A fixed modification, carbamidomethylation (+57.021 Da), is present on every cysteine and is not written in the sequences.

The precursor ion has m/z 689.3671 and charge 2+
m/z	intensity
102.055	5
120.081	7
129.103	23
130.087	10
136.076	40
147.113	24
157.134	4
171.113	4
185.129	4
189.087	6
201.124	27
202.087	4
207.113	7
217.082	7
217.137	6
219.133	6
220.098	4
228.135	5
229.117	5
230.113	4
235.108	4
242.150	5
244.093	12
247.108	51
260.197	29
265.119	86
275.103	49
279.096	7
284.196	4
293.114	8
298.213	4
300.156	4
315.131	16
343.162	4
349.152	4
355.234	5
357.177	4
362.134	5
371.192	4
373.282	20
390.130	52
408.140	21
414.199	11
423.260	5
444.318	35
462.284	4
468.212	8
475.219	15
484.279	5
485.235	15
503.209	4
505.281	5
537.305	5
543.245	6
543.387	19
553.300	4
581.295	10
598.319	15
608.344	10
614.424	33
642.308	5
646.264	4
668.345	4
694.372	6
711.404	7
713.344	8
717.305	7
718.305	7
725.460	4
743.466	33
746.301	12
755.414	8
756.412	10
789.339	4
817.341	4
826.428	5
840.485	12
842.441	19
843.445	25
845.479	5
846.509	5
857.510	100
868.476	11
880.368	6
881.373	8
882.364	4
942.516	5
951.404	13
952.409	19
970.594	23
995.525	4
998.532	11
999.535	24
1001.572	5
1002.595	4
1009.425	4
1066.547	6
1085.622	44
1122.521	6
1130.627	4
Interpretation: EYDINEAVALLK
Confidence in the match: 0.99
Mods: none | Chemical formula: C62H100N14O21 | Calculated monoisotopic mass: 1376.7187 Da | Precursor error: +0.7 ppm | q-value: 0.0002 | Protein: Large ribosomal subunit protein uL1 (rplA, Q9KV33) | Protein positions: 20-31 | Taxon: Vibrio cholerae | Observed mass: 1376.720 Da
Assignments: 102.055 a1, 129.103 y1-H2O, 130.087 y1-NH3, 136.076 Y immonium, 147.113 y1, 157.134 int. AL-CO, 171.113 int. AV, 185.129 int. AL, 201.124 int. DI-CO, 228.135 int. IN, 229.117 int. DI, 242.150 int. AVA, 244.093 int. NE, 260.197 y2, 265.119 a2, 275.103 b2-H2O, 279.096 int. YD, 284.196 int. VAL, 293.114 b2, 298.213 int. ALL, 300.156 int. EAV, 315.131 int. NEA, 343.162 int. DIN, 355.234 int. AVAL, 357.177 int. INE, 371.192 int. EAVA, 373.282 y3, 390.130 b3-H2O, 408.140 b3, 414.199 int. NEAV, 444.318 y4, 543.387 y5, 614.424 y6, 725.460 y7-H2O, 743.466 y7, 746.301 b6-H2O, 817.341 b7-H2O, 840.485 y8-NH3, 857.510 y8, 970.594 y9, 1085.622 y10
Probably co-isolated: SEDDKAAYAIGVSFANYLK [z=3] - 217.082 b2, 423.260 y3, 537.305 y4, 608.344 y5, 646.264 b6, 717.305 b7, 755.414 y6, 842.441 y7, 880.368 b8, 951.404 b9, 998.532 y9

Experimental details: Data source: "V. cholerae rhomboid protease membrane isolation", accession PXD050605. The sample is from Vibrio cholerae O1 biovar El Tor str. N16961. Peptides were generated by digestion with trypsin. The data come from Orbitrap Fusion Lumos.